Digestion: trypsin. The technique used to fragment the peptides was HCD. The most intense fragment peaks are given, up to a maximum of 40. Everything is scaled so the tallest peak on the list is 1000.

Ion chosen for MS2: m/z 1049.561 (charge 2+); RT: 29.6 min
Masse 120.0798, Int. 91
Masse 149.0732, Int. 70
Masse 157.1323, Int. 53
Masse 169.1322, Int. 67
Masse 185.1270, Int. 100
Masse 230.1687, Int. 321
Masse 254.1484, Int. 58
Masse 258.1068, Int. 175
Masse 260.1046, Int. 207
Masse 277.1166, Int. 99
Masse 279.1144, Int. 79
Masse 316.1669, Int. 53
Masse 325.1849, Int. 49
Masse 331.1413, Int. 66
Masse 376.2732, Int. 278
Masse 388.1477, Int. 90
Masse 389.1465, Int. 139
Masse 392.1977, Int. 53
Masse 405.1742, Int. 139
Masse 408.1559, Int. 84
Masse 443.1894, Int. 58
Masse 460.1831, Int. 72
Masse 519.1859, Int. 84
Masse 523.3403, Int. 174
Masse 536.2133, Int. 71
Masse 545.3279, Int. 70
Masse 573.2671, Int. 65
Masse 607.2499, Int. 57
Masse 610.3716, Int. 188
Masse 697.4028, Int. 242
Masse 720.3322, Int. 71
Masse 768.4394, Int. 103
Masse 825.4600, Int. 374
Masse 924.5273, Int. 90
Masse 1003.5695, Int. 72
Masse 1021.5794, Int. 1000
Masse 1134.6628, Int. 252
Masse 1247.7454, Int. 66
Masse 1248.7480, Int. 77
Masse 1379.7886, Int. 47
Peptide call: LAMQEFMILPVGASSFK(tmt) (firm)
PTMs: a TMT 6/10/11-plex tag on K17
Chemical formula: C94[13C]4H157N20[15N]O25S2
Explained intensity: 90%
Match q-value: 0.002
Peak identities: 376.2732 y1+; 523.3403 y2+; 610.3716 y3+; 697.4028 y4+; 768.4394 y5+; 825.4600 y6+; 924.5273 y7+; 1021.5794 y8+; 1134.6628 y9+; 1247.7454 y10+; 185.1270 b2+; 316.1669 b3+; 573.2671 b5+; 720.3322 b6+; 1003.5695 y8-H2O+; 157.1323 a2+; 254.1484 PVG internal; 258.1068 QE internal; 260.1046 MQ internal; 277.1166 EF internal; 279.1144 FM internal; 325.1849 PVGA internal; 331.1413 AMQ internal; 389.1465 MQE internal; 392.1977 FMI internal; 405.1742 QEF internal; 408.1559 EFM internal; 460.1831 AMQE internal; 536.2133 MQEF internal; 120.0798 imm F; 230.1687 cleaved tag; 1248.7480 y10+ isotope